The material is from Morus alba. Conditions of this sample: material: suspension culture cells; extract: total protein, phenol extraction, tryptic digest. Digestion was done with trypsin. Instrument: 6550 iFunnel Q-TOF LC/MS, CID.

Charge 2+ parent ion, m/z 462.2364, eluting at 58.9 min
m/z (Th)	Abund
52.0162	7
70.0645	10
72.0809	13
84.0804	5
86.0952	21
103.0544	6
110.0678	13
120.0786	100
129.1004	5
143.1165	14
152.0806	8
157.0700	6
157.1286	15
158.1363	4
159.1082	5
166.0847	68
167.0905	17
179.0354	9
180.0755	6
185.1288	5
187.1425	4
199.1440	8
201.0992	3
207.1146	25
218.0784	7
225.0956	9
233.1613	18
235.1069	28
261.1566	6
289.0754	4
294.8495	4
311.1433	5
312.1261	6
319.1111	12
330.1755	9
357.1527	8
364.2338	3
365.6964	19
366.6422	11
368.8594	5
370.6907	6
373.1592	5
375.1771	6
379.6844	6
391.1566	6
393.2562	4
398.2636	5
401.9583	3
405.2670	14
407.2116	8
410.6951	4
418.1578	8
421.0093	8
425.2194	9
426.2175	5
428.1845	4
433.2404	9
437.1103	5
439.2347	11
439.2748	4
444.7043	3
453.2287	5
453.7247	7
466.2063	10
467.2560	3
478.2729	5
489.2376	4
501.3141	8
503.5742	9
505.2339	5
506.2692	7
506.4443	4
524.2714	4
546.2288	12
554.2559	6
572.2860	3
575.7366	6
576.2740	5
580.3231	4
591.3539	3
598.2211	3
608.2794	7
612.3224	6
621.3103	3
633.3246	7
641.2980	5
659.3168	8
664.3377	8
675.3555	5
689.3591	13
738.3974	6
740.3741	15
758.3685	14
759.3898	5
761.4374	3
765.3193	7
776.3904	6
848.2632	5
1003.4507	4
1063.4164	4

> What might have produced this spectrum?
FSLSHSVF
Chance of being right: 0.99
Alternatives: none in contention

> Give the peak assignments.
{"y1": 166.0847, "y4": 489.2376, "y5": 576.2740, "y6": 689.3591, "y7": 776.3904, "b2": 235.1069, "b5": 572.2860, "b6": 659.3168, "b7": 758.3685, "b3-18": 330.1755, "b6-18": 641.2980, "b7-18": 740.3741, "b7-18(2+)": 370.6907, "a2": 207.1146, "precursor-18(2+)": 453.2287, "precursor-17(2+)": 453.7247, "int SHS": 312.1261, "V immonium": 72.0809, "L/I immonium": 86.0952, "F immonium": 120.0786}

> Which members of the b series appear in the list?
b2, b5, b6 and b7.

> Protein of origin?
Mitochondrial import receptor subunit TOM40-1-like protein (L484_021734, W9RWE4, Morus notabilis), residues 61 to 68.

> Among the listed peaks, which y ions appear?
y1, y4, y5, y6 and y7.